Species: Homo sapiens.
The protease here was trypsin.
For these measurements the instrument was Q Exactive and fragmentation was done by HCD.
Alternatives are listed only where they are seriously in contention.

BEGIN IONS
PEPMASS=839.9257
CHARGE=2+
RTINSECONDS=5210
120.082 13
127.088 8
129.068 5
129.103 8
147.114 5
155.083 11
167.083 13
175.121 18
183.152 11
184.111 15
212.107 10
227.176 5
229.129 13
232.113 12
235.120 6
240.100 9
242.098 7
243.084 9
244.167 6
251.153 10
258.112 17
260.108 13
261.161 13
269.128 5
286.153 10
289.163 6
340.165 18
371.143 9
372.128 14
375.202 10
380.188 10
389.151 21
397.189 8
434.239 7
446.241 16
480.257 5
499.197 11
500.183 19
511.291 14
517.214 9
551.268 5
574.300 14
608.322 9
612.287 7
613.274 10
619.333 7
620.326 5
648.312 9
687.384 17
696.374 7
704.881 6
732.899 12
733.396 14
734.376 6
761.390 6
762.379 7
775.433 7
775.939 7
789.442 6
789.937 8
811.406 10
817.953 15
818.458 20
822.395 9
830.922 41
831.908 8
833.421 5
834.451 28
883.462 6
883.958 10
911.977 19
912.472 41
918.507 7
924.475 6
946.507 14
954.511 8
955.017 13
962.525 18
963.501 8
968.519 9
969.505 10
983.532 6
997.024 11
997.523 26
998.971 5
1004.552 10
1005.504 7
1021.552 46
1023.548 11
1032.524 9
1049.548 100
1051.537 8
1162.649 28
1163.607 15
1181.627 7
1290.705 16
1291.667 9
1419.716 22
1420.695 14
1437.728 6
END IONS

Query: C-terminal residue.
Arginine, R.

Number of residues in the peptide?
14 residues long.

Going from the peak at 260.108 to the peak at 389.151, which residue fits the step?
The match is glutamate (E): gap 129.043, residue mass 129.043.

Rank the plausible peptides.
1. QMEQISQFLQAAER [very strong]

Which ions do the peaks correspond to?
ion	m/z
y9	1049.548
precursor-H2O^2	830.922
y10	1162.649
y7	834.451
y12	1419.716
b3	389.151
b4-NH3	500.183
y1	175.121
y8	962.525
y6	687.384
y11	1290.705
y4	446.241
y5	574.300
b3-NH3	372.128
F immonium	120.082
b2	260.108
a2	232.113
b4-H2O	499.197
b5-NH3	613.274
y2-H2O	286.153
y3	375.202
b2-NH3	243.084
b4	517.214
y9-NH3	1032.524
b3-H2O	371.143
b2-H2O	242.098
b5-H2O	612.287

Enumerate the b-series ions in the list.
b2, b3 and b4.

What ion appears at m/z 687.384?
The peak at m/z 687.384 is the ion y6, which here means the last 6 residues (LQAAER), charge 1+.